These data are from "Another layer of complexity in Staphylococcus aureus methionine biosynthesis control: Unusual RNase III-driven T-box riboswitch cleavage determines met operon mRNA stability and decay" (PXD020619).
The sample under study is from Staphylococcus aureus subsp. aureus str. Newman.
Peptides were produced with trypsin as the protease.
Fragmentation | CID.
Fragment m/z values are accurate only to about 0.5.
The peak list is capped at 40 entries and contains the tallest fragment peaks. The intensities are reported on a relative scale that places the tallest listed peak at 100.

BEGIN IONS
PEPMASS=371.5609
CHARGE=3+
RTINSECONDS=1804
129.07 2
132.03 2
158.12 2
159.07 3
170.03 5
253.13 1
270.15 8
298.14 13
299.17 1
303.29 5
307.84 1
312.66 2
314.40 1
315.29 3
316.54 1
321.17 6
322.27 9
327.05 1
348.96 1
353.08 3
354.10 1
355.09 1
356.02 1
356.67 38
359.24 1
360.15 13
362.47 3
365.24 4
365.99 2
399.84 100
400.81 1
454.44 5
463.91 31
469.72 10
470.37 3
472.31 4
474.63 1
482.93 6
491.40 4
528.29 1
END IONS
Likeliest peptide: WKGIRPTVR [firm]
Modified residues: none | Elemental formula: C51H85N17O11 | Error: -0.5 ppm | Matched intensity: 54% | Cleavages seen: 4 of 8 | Observed mass: 1111.661 Da
Assigned peaks: 298.14 is b2-NH3 | 321.17 is b5²⁺ | 399.84 is y7²⁺ | 463.91 is y8²⁺ | 469.72 is b8²⁺ | 472.31 is y4